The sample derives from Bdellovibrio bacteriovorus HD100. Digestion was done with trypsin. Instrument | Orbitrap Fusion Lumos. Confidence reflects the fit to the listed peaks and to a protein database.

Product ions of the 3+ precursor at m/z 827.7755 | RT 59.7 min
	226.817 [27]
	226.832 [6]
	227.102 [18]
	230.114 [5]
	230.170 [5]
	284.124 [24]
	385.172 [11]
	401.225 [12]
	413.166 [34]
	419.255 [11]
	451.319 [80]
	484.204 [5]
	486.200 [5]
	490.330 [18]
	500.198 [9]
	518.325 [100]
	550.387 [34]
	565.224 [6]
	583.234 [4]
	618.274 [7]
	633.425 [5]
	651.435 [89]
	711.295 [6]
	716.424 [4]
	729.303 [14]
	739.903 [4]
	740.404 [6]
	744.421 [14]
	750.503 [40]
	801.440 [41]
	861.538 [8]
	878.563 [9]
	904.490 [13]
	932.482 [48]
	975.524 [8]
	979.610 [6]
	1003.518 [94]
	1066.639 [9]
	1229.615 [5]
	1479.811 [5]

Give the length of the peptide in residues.
19 residues.

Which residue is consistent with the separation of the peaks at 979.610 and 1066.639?
The gap is 87.029, which matches serine (S), residue mass 87.032.

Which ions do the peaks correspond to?
227.102 -> internal PE; 230.114 -> internal TQ; 284.124 -> internal PEG; 413.166 -> internal PEGE; 419.255 -> b2; 451.319 -> y1; 486.200 -> internal PEGMA; 490.330 -> a3; 500.198 -> internal PEGES; 518.325 -> b3; 550.387 -> y2; 633.425 -> y3-H2O; 651.435 -> y3; 716.424 -> a5; 739.903 -> y11^2+; 740.404 -> y11^2+ M+1; 744.421 -> b5; 750.503 -> y4; 801.440 -> b6; 861.538 -> y5-NH3; 878.563 -> y5; 904.490 -> a7; 932.482 -> b7; 975.524 -> a8; 979.610 -> y6; 1003.518 -> b8; 1066.639 -> y7; 1229.615 -> b10

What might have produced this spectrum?
1. [TMTpro]-GGVPEGMAPEGESTQVTVK[TMTpro] [high]

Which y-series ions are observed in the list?
y1, y2, y3, y4, y5, y6, y7 and y11.

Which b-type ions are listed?
b2, b3, b5, b6, b7, b8 and b10.

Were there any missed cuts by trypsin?
No, none.

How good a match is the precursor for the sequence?
That is an error of -1.3 ppm, since the calculated m/z is 827.7765.